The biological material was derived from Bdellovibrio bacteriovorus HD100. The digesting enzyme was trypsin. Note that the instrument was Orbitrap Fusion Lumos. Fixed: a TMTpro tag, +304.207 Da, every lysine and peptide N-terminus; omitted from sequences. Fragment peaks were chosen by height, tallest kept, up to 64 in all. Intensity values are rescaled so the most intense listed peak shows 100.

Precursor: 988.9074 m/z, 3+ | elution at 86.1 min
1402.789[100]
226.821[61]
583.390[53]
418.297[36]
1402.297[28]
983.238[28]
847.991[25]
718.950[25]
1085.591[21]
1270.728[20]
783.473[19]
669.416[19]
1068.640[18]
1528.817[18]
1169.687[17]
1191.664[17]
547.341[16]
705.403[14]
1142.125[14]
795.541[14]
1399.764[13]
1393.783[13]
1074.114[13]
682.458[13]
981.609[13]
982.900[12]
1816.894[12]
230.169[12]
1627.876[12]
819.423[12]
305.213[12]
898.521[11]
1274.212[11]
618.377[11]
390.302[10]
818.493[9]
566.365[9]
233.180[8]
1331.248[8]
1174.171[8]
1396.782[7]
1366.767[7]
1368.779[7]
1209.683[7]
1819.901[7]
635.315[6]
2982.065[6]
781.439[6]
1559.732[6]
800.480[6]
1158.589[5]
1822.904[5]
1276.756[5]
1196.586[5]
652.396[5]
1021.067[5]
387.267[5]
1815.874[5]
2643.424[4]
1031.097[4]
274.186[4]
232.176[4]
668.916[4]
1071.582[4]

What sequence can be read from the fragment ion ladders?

Precursor (3+) at m/z 988.9074: neutral mass 2963.700 Da.

Reading from the C-terminal end, the y series starts at water plus a proton (19.018):
y2 274.186: +255.168 = maybe R + V; order not shown
y3 387.267: +113.081 = L/I
y5 583.390: +196.123 = maybe P + V; order not shown
y6 682.458: +99.068 = V
y7 795.541: +113.083 = L/I
y 981.609: +186.068 = maybe W, or A + D, or E + G; order not shown
y 1068.640: +87.031 = S
y 1169.687: +101.047 = T
y 1270.728: +101.041 = T
y 1399.764: +129.036 = E
y 1528.817: +129.053 = E
y 1627.876: +99.059 = V
Intact peptide (MH+) less the final y ion: 1336.83 = an open gap

b fragments, read from the N-terminus, starting with one proton (1.007):
b1 418.297: +417.290 = L/I with the terminal +304.21
b2 547.341: +129.044 = E
b3 618.377: +71.036 = A
b4 705.403: +87.026 = S
b5 818.493: +113.090 = L/I

Between the cleavages of b 818.493 and y 1627.876, by the precursor mass: 519.35 = maybe K(+304.21) + S; order not shown

From these steps alone: LEASL[519.35]VEETTS[186.068]LV[196.123]L[255.168]. L is written for L/I.

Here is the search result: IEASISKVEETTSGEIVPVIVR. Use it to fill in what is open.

519.35: SK[+304.2071], 519.334 by calculation
186.068: GE, 186.064 by calculation
196.123: PV, 196.121 by calculation
255.168: VR, 255.170 by calculation
Its calculated mass is 2963.704 Da, and the precursor gives 2963.700.

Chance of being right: 0.99
Ion assignments:
* 274.19 = y2
* 305.21 = tag ion
* 387.27 = y3
* 390.30 = a1
* 418.30 = b1
* 547.34 = b2
* 566.37 = y5-NH3
* 583.39 = y5
* 618.38 = b3
* 669.42 = b7 2+
* 682.46 = y6
* 705.40 = b4
* 718.95 = b8 2+
* 783.47 = b9 2+
* 795.54 = y7
* 800.48 = b5-H2O
* 818.49 = b5
* 847.99 = b10 2+
* 898.52 = b11 2+
* 981.61 = y9
* 982.90 = precursor-H2O 3+
* 983.24 = precursor-NH3 3+
* 1021.07 = b14 2+
* 1068.64 = y10
* 1074.11 = y17 2+
* 1085.59 = b15 2+
* 1142.13 = b16 2+
* 1169.69 = y11
* 1174.17 = y19 2+
* 1191.66 = b17 2+
* 1209.68 = y20 2+
* 1270.73 = y12
* 1274.21 = y21 2+
* 1399.76 = y13
* 1528.82 = y14
* 1627.88 = y15
Probable second peptide in the scan: LAYEYVDLAPFTDR, charge 2, m/z 989.02; its peaks: y5 635.32, b3 652.40, b4 781.44, y10 1196.59, y13 1559.73